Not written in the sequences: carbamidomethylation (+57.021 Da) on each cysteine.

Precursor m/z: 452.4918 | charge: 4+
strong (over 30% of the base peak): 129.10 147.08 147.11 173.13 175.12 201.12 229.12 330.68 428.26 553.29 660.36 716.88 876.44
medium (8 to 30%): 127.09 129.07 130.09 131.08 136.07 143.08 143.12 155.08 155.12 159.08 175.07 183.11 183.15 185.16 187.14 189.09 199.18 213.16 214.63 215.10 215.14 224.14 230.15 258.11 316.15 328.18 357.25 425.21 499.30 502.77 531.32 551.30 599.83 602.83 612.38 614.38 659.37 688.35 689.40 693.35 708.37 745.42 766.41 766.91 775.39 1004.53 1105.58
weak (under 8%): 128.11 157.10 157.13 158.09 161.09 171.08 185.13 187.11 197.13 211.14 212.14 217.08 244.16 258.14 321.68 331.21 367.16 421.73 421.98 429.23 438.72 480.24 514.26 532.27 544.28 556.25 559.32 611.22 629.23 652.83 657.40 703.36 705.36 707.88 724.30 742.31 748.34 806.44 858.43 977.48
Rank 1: SSTVDLVTKTDERVEK
Confidence: 99%
Calculated mass: 1805.9371 Da; Precursor mass error: +0.6 ppm; Matched intensity: 43%; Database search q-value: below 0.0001; Protein match: Inositol-1-monophosphatase (LOC115570187, A0A671WEN1); Protein's organism: Sparus aurata; Order taken from the database: R13-E15
Identified fragments: y1-H2O+ = 129.10 | y1-NH3+ = 130.09 | a2+ = 147.08 | y1+ = 147.11 | b2+ = 175.07 | b3-H2O+ = 258.11 | y2-H2O+ = 258.14 | int TVD = 316.15 | y5-H2O++ = 321.68 | int VDL = 328.18 | y5++ = 330.68 | int TVDL = 429.23 | y7++ = 438.72 | y8++ = 502.77 | int ERVE = 514.26 | y4+ = 531.32 | y9-H2O++ = 544.28 | y9++ = 553.29 | y10++ = 602.83 | y11++ = 659.37 | y5+ = 660.36 | y12-H2O++ = 707.88 | y12-NH3++ = 708.37 | y12++ = 716.88 | y13++ = 766.41 | y13++ M+1 = 766.91 | y6+ = 775.39 | y7-H2O+ = 858.43 | y7+ = 876.44 | y8+ = 1004.53 | y9+ = 1105.58

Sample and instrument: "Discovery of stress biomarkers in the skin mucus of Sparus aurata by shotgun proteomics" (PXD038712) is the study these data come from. Sample: Sparus aurata. Sample conditions: material: skin mucus; treatment: repeated net-handling. The enzyme used for digestion was trypsin. The instrument used was Q Exactive.